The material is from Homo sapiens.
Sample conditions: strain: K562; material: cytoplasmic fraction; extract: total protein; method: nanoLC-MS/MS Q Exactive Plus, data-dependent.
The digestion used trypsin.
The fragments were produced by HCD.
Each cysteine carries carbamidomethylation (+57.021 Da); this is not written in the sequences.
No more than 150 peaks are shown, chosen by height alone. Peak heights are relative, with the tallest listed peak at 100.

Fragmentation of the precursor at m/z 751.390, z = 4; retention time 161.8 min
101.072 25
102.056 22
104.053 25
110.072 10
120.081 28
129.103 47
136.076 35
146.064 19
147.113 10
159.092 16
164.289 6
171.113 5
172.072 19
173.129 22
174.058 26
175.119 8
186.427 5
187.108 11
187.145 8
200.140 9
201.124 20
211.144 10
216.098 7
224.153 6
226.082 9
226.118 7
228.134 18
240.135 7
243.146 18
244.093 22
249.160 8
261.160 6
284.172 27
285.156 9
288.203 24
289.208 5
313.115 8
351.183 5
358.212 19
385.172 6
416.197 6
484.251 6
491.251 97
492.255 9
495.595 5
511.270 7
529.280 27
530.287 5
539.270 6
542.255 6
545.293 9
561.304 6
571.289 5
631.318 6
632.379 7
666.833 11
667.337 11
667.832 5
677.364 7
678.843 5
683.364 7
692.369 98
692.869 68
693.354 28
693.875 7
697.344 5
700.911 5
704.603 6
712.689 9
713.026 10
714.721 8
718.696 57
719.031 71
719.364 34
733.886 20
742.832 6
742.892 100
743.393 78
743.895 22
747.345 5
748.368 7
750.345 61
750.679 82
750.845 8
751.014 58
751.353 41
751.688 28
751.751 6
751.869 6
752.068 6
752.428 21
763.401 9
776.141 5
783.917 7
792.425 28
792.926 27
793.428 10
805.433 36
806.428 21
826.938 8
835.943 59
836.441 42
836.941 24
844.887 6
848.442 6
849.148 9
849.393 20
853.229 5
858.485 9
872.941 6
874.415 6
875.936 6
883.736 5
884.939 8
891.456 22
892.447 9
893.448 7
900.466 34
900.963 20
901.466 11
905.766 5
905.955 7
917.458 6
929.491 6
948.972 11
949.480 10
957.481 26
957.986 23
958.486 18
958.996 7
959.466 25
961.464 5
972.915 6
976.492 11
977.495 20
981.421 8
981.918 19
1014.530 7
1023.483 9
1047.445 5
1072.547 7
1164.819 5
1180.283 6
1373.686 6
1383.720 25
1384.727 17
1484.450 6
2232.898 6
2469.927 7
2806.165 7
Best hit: [+42.0106]-MNKLYIGNLNESVTPADLEKVFAEHK (0.99)
PTMs: acetylation on the N-terminus
Matched intensity: 55%
Taxon: Homo sapiens
Fragment matches: 102.056 (immonium E); 104.053 (immonium M); 110.072 (immonium H); 120.081 (immonium F); 129.103 (y1-H2O); 136.076 (immonium Y); 146.064 (a1); 147.113 (y1); 171.113 (int. IG); 172.072 (int. GN); 173.129 (int. VT-CO); 174.058 (b1); 187.108 (int. SV); 200.140 (int. NL-CO); 201.124 (int. VT); 216.098 (int. NE-CO); 226.082 (int. NE-H2O); 228.134 (int. NL); 243.146 (int. NK); 244.093 (int. NE); 284.172 (y2); 285.156 (int. IGN); 385.172 (int. TPAD); 416.197 (b3); 484.251 (y4); 495.595 (y13³⁺); 511.270 (b4-H2O); 529.280 (b4); 530.287 (b4 13C); 545.293 (b9²⁺); 631.318 (y5); 666.833 (b11²⁺); 667.337 (b11²⁺ 13C); 667.832 (b11²⁺ 13C2); 683.364 (y12-H2O²⁺); 692.369 (y12²⁺); 692.869 (y12²⁺ 13C); 733.886 (y13-H2O²⁺); 742.892 (y13²⁺); 743.393 (y13²⁺ 13C); 743.895 (y13²⁺ 13C2); 783.917 (y14-NH3²⁺); 792.425 (y14²⁺); 792.926 (y14²⁺ 13C); 793.428 (y14²⁺ 13C2); 805.433 (b6); 826.938 (y15-H2O²⁺); 835.943 (y15²⁺); 836.441 (y15²⁺ 13C); 836.941 (y15²⁺ 13C2); 858.485 (y7); 891.456 (y16-H2O²⁺); 900.466 (y16²⁺); 900.963 (y16²⁺ 13C); 901.466 (y16²⁺ 13C2); 948.972 (y17-NH3²⁺); 949.480 (y17-NH3²⁺ 13C); 957.481 (y17²⁺); 957.986 (y17²⁺ 13C); 958.486 (y17²⁺ 13C2); 958.996 (y17²⁺ 13C3); 959.466 (b8-NH3); 976.492 (b8); 1072.547 (b9-NH3); 1383.720 (y12); 1384.727 (y12 13C)